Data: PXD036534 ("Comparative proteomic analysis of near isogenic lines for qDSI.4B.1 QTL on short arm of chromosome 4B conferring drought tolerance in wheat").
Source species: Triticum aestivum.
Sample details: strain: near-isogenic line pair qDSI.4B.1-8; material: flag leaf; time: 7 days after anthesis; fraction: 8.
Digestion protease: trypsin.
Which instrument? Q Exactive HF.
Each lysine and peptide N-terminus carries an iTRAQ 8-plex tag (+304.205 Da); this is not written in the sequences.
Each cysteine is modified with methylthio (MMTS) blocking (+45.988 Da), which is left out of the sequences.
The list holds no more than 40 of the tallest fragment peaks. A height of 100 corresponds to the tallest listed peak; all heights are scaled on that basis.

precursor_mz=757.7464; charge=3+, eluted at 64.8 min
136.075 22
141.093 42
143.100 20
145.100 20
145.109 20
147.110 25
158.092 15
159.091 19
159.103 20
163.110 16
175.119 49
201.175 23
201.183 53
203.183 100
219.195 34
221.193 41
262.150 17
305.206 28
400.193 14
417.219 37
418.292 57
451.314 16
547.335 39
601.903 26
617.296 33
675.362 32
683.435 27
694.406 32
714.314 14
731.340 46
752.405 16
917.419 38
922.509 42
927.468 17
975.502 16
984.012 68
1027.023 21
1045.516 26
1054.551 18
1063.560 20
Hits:
#1 LEFLDKWNAENQR, 99%
Molecular formula: C88[13C]14H159N27[15N]2O29; Theoretical neutral mass: 2270.2269 Da; Mass error: -4.2 ppm; Matched intensity: 40%; Bond coverage: 9 of 12
Peak annotations:
158.092  y1-NH3
159.091  immonium W
175.119  y1
400.193  y3-NH3
417.219  y3
418.292  b1
547.335  b2
617.296  y5
675.362  y8²⁺
694.406  b3
714.314  y6-NH3
731.340  y6
917.419  y7
922.509  b5
927.468  y12²⁺